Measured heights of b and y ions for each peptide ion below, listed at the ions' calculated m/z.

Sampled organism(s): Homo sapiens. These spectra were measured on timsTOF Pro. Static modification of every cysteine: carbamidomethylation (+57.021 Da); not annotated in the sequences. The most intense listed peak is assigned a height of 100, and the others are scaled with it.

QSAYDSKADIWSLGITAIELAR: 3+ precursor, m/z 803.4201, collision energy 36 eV
359.240, 63 "y3"
488.283, 74 "y4"
540.254, 55 "b10++"
565.225, 6 "b5"
601.367, 59 "y5"
633.293, 57 "b11++"
672.404, 42 "y6"
676.810, 65 "b12++"
733.352, 84 "b13++"
761.862, 91 "b14++"
773.452, 65 "y7"
818.404, 6 "b15++"
886.536, 48 "y8"
922.517, 100 "y17++"
943.557, 57 "y9"
960.989, 6 "b18++"
966.416, 22 "b9"
980.031, 71 "y18++"
1056.641, 54 "y10"
1061.563, 63 "y19++"
1097.081, 54 "y20++"
1143.673, 16 "y11"
1329.753, 65 "y12"
1352.612, 23 "b12"

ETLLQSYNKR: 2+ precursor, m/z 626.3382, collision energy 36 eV
231.098, 100 "b2"
344.182, 53 "b3"
580.320, 43 "y4"
667.352, 30 "y5"
795.411, 67 "y6"
908.495, 28 "y7"
1021.579, 56 "y8"

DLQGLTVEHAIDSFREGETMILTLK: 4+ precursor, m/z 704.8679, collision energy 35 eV
260.197, 54 "y2"
357.177, 21 "b3"
361.245, 53 "y3"
474.329, 44 "y4"
587.413, 45 "y5"
762.908, 56 "y13++"
820.422, 89 "y14++"
981.012, 65 "y17++"
1045.533, 100 "y18++"
1145.591, 52 "y20++"

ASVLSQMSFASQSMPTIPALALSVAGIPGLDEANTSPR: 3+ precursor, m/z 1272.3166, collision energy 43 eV
458.261, 67 "b5"
574.294, 48 "y5"
717.360, 78 "b7"
951.460, 55 "b9"
1022.498, 74 "b10"
1025.052, 100 "y21++"
1156.559, 93 "y11"
1269.643, 69 "y12"
1326.665, 53 "y13"

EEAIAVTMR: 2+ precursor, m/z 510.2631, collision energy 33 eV
259.092, 89 "b2"
306.159, 100 "y2"
407.207, 53 "y3"
506.276, 74 "y4"
577.313, 72 "y5"
690.397, 46 "y6"
761.434, 47 "y7"
890.476, 42 "y8"

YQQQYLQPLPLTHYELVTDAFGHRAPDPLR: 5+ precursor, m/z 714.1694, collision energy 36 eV
292.129, 87 "b2"
385.256, 64 "y3"
548.246, 95 "b4"
618.833, 52 "y11++"
676.347, 59 "y12++"
711.310, 62 "b5"
726.871, 66 "y13++"
824.394, 9 "b6"
897.468, 19 "y16++"
951.973, 78 "b15++"
952.452, 64 "b7"
979.000, 67 "y17++"
1047.529, 83 "y18++"
1098.053, 72 "y19++"
1203.122, 100 "y21++"

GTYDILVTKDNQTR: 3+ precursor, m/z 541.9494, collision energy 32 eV
404.225, 43 "y3"
431.723, 79 "y7++"
437.167, 18 "b4"
481.257, 54 "y8++"
518.268, 46 "y4"
537.799, 48 "y9++"
550.251, 50 "b5"
594.341, 41 "y10++"
633.295, 49 "y5"
651.854, 100 "y11++"
761.390, 45 "y6"
762.403, 30 "b7"
862.438, 18 "y7"
863.451, 19 "b8"
961.506, 38 "y8"
1074.590, 26 "y9"
1187.674, 23 "y10"

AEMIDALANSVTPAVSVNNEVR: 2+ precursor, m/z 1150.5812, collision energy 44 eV
631.276, 53 "b6"
730.384, 15 "y6"
744.360, 100 "b7"
815.397, 45 "b8"
817.416, 26 "y7"
929.440, 37 "b9"
1084.575, 15 "y10"
1185.622, 79 "y11"
1216.588, 55 "b12"
1284.691, 56 "y12"
1485.766, 67 "y14"